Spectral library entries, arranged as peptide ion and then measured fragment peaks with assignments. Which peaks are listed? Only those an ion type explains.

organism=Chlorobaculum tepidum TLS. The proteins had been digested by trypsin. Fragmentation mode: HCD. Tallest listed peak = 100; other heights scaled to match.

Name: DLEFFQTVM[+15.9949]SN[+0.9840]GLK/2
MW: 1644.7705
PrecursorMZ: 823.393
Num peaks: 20
201.123 100 a2+
229.118 76 b2+
243.133 15 internal LE
249.123 12 internal EF-CO
260.197 14 y2+
276.133 10 internal FQ
277.118 11 internal EF
317.219 22 y3+
358.161 37 b3+
432.246 20 y4+
519.278 20 y5+
666.311 12 y6+
701.385 9 y7-CH4SO+
765.382 12 y7+
802.430 16 y8-CH4SO+
866.427 23 y8+
977.455 13 y9-NH3+
994.487 14 y9+
1077.559 16 y10-CH4SO+
1141.546 18 y10+
Assignment confidence: firm

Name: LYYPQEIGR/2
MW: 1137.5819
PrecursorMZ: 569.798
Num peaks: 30
198.124 2 internal PQ-CO
215.114 2 y2-NH3+
226.119 8 internal PQ
232.140 4 y2+
233.128 2 internal YP-CO
249.160 60 a2+
258.108 1 internal QE
261.123 2 internal YP
277.155 26 b2+
292.661 2 y5-H2O++
341.680 6 y6-NH3++
345.225 10 y3+
350.193 27 y6++
355.162 10 internal PQE
431.725 5 y7++
456.257 1 y4-H2O+
468.246 4 internal PQEI
474.267 12 y4+
518.225 2 internal YPQE
584.315 2 y5-H2O+
585.300 6 y5-NH3+
602.326 17 y5+
665.326 1 b5+
681.368 1 y6-H2O+
682.352 4 y6-NH3+
699.379 100 y6+
844.432 2 y7-H2O+
845.416 3 y7-NH3+
862.442 45 y7+
1025.505 10 y8+
Assignment confidence: firm